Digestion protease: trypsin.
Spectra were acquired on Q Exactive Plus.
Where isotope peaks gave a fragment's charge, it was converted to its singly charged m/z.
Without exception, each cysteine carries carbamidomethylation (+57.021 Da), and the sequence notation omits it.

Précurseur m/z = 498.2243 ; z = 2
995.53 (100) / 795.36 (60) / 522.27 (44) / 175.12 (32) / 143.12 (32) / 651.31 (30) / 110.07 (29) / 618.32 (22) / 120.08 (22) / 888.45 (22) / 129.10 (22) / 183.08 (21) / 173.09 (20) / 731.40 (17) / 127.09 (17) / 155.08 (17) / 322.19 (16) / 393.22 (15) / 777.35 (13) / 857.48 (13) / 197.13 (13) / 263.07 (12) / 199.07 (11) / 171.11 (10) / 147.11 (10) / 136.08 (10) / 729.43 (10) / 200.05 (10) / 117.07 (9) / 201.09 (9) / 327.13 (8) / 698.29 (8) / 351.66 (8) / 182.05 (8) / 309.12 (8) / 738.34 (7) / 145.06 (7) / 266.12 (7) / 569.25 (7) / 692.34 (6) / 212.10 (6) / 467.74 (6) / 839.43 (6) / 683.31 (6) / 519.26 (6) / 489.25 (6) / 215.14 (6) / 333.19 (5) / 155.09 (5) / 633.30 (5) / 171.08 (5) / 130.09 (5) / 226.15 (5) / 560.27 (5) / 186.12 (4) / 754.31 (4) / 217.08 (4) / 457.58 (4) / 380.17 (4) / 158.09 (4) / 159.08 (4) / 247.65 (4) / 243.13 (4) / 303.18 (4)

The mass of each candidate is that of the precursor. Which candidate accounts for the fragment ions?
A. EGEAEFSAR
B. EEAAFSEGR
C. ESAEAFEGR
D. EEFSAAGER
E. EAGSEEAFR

EAGSEEAFR, candidate E.

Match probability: 99%
Labelled peaks: 120.08 [F immonium], 158.09 [y1-NH3+], 173.09 [a2+], 175.12 [y1+], 183.08 [b2-H2O+], 201.09 [b2+], 322.19 [y2+], 327.13 [b4-H2O+], 393.22 [y3+], 522.27 [y4+], 633.30 [y5-H2O+], 651.31 [y5+], 738.34 [y6+], 777.35 [y7-H2O+], 795.36 [y7+]